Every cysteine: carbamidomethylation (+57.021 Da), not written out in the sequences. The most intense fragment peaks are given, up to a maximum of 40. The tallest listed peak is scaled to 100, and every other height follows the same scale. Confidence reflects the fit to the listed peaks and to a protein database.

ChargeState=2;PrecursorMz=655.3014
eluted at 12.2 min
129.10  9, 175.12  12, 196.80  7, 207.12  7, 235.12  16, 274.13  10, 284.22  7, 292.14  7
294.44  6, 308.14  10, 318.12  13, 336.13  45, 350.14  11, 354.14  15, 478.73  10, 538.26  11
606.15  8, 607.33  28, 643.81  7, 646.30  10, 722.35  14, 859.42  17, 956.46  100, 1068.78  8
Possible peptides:
1. ESHPHDISMTR, very high
Theoretical neutral mass: 1308.5881 Da
Explained intensity: 77%
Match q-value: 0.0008
Precursor neutral mass: 1308.588 Da
Stretches of unproven order: E1-H3, I7-T10
Ions assigned:
956.46 → y8
336.13 → b3-H2O
607.33 → y5
859.42 → y7
235.12 → int. HP
354.14 → b3
722.35 → y6
175.12 → y1
350.14 → int. PHD
538.26 → y9-H2O 2+
646.30 → precursor-H2O 2+
478.73 → y8 2+
207.12 → int. HP-CO

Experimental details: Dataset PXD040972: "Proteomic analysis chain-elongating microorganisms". The sample: organism: Clostridium kluyveri-dominated enrichment culture; material: cell pellet; medium: mineral medium. The digest was prepared with trypsin. Setup: Q Exactive, HCD.